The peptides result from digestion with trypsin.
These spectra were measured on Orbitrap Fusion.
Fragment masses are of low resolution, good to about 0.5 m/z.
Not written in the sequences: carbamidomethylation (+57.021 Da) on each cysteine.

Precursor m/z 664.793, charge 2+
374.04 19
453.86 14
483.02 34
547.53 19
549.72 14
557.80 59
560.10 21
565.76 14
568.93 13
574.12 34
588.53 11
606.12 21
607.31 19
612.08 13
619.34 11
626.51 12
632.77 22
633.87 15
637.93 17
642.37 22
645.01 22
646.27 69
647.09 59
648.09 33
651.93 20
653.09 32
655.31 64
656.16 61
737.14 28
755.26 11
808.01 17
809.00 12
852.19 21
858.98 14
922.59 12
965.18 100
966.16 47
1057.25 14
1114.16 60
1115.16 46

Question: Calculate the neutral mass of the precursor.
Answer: 1327.571 Da, found by subtracting 1.00728 from the m/z and multiplying the difference by 2.

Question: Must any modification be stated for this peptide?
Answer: Modified: yes (oxidation on M4).

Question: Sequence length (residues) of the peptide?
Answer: It has 11 residues.

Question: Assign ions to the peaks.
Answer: 374.04 y3 +AQR, 574.12 y5 +AE, 852.19 y7 +DY, 1114.16 y9 +DM(+15.99), 557.80 y9^2+, 755.26 b6, 737.14 y6 or b6-H2O, 655.31 precursor-H2O^2+, 1115.16 y9 M+1

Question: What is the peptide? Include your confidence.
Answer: TIDM(+15.99)DYAEAQR 0.99

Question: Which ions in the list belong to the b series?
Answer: b6.